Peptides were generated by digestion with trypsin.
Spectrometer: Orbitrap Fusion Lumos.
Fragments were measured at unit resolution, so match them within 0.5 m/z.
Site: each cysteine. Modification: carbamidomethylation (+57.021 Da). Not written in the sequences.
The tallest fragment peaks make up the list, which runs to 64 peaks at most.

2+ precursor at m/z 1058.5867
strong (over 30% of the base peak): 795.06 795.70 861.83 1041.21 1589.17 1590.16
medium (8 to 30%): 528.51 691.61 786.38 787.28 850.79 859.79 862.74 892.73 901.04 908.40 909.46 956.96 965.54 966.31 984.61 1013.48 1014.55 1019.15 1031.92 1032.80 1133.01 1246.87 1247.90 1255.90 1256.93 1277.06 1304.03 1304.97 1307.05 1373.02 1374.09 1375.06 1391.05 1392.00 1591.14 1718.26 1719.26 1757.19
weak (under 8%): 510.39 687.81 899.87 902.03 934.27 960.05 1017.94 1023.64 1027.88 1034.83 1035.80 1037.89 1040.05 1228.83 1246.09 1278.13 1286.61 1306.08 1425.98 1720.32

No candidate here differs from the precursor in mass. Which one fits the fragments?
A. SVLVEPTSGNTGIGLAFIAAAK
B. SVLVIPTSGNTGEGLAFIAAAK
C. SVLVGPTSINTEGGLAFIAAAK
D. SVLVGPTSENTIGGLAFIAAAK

A, that is, SVLVEPTSGNTGIGLAFIAAAK. How many b and y ions match? 18 for A, 9 for B, 9 for C and 13 for D.

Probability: 99%
Fragment ions: 691.61 y7, 861.83 y9, 1031.92 y11, 1133.01 y12, 1246.87 y13, 1304.03 y14, 1391.05 y15, 1589.17 y17, 795.06 y17^2, 1718.26 y18, 859.79 y18^2, 909.46 y19^2, 528.51 b5, 984.61 b10, 1255.90 b13, 1425.98 b15, 1757.19 b18, 1228.83 y13-H2O, 1373.02 y15-H2O, 1374.09 y15-NH3, 786.38 y17-H2O^2, 850.79 y18-H2O^2, 956.96 y20-H2O^2 or y10-H2O, 862.74 y9 isotope, 1032.80 y11 isotope, 1247.90 y13 isotope, 1375.06 y15-NH3 isotope, 1590.16 y17 isotope, 1719.26 y18 isotope